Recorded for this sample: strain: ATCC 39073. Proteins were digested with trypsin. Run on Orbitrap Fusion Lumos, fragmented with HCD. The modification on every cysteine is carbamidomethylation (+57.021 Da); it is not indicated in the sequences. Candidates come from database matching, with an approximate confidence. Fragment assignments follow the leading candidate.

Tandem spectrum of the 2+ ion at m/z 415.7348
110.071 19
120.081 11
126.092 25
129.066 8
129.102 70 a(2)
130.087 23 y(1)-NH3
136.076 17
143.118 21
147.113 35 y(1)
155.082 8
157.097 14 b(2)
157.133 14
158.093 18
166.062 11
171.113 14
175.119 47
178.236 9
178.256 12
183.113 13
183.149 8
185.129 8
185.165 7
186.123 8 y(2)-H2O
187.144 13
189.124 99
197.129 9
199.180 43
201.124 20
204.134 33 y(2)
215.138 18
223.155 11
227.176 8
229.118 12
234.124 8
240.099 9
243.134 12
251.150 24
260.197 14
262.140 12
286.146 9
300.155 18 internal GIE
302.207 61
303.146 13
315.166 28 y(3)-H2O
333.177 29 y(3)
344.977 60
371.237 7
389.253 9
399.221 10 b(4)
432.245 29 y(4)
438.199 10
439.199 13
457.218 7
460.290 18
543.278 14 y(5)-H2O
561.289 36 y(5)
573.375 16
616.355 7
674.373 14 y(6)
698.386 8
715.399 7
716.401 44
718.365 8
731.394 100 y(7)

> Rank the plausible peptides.
#1 VGIEVEGK (0.99)

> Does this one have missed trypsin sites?
None were missed.